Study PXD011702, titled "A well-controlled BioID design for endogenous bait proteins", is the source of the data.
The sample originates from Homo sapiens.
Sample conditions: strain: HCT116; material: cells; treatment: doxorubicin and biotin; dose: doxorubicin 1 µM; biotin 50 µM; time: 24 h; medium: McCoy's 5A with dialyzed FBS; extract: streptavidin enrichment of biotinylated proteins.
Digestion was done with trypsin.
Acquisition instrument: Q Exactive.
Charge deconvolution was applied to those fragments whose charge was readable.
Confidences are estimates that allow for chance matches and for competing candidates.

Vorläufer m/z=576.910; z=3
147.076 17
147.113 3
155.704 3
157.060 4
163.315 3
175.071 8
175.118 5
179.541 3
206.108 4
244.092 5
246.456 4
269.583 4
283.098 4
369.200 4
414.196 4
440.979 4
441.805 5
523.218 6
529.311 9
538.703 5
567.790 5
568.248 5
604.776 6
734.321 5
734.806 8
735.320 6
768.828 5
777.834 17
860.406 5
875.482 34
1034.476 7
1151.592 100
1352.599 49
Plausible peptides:
1) SSSDSGSSSSSEDERPK [high]
Modified residues: none | Molecular formula: C64H105N21O35 | Cleavages seen: 8 of 16 | Protein match: Serine/arginine repetitive matrix protein 1 (SRRM1, Q8IYB3) | Residues: 492-508 | Organism: Homo sapiens
Fragment annotation: 147.113 is y1, 529.311 is y4, 860.406 is y7, 1034.476 is y9, 604.776 is y11++, 1352.599 is y13, 734.321 is y14++, 777.834 is y15++, 175.071 is b2, 768.828 is y15-H2O++, 157.060 is b2-H2O, 244.092 is b3-H2O, 147.076 is a2